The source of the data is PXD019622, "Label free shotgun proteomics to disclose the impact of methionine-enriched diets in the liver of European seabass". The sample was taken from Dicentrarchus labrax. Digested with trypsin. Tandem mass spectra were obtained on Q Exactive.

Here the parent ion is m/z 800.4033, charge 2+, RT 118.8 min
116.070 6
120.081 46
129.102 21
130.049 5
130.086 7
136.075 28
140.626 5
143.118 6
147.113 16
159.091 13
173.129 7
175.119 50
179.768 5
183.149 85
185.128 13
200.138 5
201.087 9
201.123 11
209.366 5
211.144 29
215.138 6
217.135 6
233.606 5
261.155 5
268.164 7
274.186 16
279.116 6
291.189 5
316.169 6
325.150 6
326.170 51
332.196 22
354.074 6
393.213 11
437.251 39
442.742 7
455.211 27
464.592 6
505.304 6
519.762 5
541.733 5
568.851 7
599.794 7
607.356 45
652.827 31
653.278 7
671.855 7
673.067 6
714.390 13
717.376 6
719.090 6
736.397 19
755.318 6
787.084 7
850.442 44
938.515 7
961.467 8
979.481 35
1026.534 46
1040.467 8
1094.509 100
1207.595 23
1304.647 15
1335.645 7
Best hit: [Gln->pyro-Glu]-QAIPLDENEGIYVR
Certainty: secure
Alternative assignments: none found
Modified residues: cyclisation to pyroglutamate on the N-terminus; Calculated monoisotopic mass: 1598.7940 Da; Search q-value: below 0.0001; From protein: Major vault protein (mvp, A0A8C4DMN4); Residues: 413-426
Fragment ions: 136.075: imm Y, 175.119: y1, 183.149: internal-IP-CO, 185.128: internal-AI, 211.144: internal-IP, 268.164: a3, 274.186: y2, 326.170: internal-PLD, 393.213: b4, 437.251: y3, 455.211: internal-PLDE, 607.356: y5, 652.827: y11(2+), 736.397: y6, 850.442: y7, 961.467: y8-H2O, 979.481: y8, 1094.509: y9, 1207.595: y10, 1304.647: y11